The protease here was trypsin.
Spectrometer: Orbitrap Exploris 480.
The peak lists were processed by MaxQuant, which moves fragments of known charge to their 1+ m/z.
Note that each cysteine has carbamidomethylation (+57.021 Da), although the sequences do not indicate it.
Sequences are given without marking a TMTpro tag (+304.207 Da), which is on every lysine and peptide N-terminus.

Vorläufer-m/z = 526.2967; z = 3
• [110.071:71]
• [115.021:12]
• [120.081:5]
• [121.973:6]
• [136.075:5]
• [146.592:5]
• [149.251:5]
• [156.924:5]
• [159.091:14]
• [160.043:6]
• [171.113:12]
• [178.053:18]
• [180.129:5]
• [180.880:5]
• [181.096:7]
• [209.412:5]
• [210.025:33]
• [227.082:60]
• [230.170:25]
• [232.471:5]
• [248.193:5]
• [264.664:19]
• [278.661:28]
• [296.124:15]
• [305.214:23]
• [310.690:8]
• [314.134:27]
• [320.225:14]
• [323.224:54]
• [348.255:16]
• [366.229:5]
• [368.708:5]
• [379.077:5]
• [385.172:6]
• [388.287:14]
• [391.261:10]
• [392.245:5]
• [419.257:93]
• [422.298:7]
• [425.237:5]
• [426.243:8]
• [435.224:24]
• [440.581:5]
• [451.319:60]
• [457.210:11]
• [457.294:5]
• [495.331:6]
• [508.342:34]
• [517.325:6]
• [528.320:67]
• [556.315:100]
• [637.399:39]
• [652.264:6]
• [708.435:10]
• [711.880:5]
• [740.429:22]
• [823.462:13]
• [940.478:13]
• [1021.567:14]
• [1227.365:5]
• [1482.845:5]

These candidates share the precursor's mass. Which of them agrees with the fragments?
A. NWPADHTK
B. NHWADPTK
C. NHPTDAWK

Result: C, NHPTDAWK. Compare the matched b and y ions: 2 for A, 5 for B and 10 for C.

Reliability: near certain, 99%
Fragment annotation: b2 = 556.315, b1 = 419.257, Imm-H = 110.071, a2 = 528.320, y1 = 451.319, y2 = 637.399, b2^2 = 278.661, PTD internal = 314.134, b5^2 = 435.224, cleaved tag = 305.214, PTD-18 internal = 296.124, Imm-W = 159.091, y6 = 1021.567, y4 = 823.462, b6 = 940.478, y3 = 708.435, a1 = 391.261, y2-17^2 = 310.690, PTDA internal = 385.172, b4-18^2 = 368.708